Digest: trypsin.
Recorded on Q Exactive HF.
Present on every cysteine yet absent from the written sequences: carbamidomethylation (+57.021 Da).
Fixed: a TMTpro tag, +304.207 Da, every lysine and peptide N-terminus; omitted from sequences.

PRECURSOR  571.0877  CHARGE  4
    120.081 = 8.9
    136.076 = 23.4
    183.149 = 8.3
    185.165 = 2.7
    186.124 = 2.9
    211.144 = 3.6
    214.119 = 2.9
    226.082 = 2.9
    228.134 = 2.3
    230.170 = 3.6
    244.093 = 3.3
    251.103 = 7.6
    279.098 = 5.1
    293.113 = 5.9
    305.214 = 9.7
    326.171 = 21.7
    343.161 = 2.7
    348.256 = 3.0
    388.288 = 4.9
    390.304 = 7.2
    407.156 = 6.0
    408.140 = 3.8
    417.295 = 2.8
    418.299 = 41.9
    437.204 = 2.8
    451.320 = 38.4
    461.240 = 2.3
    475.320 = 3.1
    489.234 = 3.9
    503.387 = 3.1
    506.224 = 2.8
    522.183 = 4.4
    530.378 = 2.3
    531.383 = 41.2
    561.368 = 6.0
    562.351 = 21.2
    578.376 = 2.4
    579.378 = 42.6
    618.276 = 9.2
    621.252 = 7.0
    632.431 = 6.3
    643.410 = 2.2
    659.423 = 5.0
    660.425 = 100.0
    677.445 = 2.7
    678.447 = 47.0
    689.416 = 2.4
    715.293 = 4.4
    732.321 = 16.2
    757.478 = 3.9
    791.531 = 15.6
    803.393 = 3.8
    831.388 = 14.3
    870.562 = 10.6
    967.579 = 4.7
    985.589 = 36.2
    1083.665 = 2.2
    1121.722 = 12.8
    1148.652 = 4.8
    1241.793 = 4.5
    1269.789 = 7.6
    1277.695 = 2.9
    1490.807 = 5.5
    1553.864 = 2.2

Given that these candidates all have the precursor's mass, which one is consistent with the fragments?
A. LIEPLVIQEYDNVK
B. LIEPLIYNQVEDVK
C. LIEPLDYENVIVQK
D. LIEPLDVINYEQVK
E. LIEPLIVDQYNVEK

C (LIEPLDYENVIVQK). Compare the matched b and y ions: 6 for A, 6 for B, 13 for C, 8 for D and 6 for E.

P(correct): 99%
Peak identities:
136.08	Y immonium
183.15	internal PL-CO
186.12	internal NV-CO
211.14	internal PL
214.12	internal NV
226.08	internal EN-H2O
228.13	internal VQ
244.09	internal EN
251.10	internal DY-CO
279.10	internal DY
293.11	internal YE
305.21	intact tag
326.17	internal PLD
343.16	internal ENV
390.30	a1+
407.16	internal YEN
408.14	internal DYE
418.30	b1+
451.32	y1+
489.23	internal PLDY
503.39	a2+
506.22	internal YENV
522.18	internal DYEN
531.38	b2+
561.37	y2-H2O+
562.35	y2-NH3+
579.38	y2+
618.28	internal PLDYE
632.43	a3+
660.43	b3+
678.45	y3+
732.32	internal PLDYEN
757.48	b4+
791.53	y4+
870.56	b5+
967.58	b6-H2O+
985.59	b6+
1148.65	b7+
1277.70	b8+
1490.81	b10+